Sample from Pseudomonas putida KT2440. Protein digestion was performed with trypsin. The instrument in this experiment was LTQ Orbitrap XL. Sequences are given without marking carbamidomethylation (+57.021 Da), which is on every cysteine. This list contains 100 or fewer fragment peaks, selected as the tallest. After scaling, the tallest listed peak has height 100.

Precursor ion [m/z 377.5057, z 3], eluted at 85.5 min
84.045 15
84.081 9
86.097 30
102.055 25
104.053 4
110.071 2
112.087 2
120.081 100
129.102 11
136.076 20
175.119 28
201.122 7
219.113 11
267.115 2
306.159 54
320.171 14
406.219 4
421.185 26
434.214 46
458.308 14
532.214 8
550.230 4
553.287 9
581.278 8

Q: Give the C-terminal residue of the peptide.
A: Arginine [R].

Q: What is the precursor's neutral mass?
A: (m/z − 1.00728) × 3 = 1129.495 Da.

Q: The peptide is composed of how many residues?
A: Its length is 8 residues.

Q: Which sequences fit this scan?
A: RYNFEDMR (confidence 0.99)

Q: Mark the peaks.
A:
* 84.045 = imm E-H2O
* 102.055 = imm E
* 104.053 = imm M
* 112.087 = imm R-NH3
* 120.081 = imm F
* 136.076 = imm Y
* 175.119 = y1
* 306.159 = y2
* 320.171 = b2
* 406.219 = a3
* 421.185 = y3
* 434.214 = b3
* 532.214 = y4-H2O
* 550.230 = y4
* 553.287 = a4
* 581.278 = b4